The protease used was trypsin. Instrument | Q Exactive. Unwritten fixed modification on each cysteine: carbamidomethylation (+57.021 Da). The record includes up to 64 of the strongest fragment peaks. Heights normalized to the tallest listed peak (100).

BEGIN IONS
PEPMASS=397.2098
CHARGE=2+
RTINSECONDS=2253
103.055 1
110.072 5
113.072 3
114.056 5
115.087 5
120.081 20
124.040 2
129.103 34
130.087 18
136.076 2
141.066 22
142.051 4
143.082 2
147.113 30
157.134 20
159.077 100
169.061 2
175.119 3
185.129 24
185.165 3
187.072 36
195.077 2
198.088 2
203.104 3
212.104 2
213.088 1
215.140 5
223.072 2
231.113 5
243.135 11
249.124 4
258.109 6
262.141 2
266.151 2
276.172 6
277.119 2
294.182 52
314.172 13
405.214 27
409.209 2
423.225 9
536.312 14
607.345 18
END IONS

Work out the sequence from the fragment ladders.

Charge 2+ and m/z 397.2098 put the neutral mass of the precursor at 792.405 Da.

y series, C-terminal end first, starting from the mass of water plus a proton (19.018):
y1 147.113: +128.095 = K
y2 294.182: +147.069 = F
y3 423.225: +129.043 = E
y4 536.312: +113.087 = L/I
y5 607.345: +71.033 = A
Remainder from the last y ion to MH+: 186.07 = a mass that would fit W, or A + D, or E + G

Here is the b series, read from the N-terminus and starting from a proton (1.007):
b ion 187.072: +186.065 = a mass that would fit W, or A + D, or E + G
b ion 258.109: +71.037 = A

What the steps support is <gap 186.065>ALEFK; they leave the rest open. Each L may be isoleucine.

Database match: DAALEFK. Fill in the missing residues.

DA accounts for the 186.065 gap (calc. 186.064).
Peptide mass: 792.402 Da (calculated).

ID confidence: 99%
Peak annotations: y1+ at 147.113 | y2+ at 294.182 | y3+ at 423.225 | y4+ at 536.312 | y5+ at 607.345 | b2+ at 187.072 | b3+ at 258.109 | y1-H2O+ at 129.103 | y1-NH3+ at 130.087 | y2-H2O+ at 276.172 | y3-H2O+ at 405.214 | b2-H2O+ at 169.061 | a2+ at 159.077 | int(AA-CO) at 115.087 | int(AA) at 143.082 | int(AL-CO) at 157.134 | int(AL) at 185.129 | int(LE-CO) at 215.140 | int(LE) at 243.135 | int(EF-CO) at 249.124 | int(EF) at 277.119 | int(ALE) at 314.172 | Imm-F at 120.081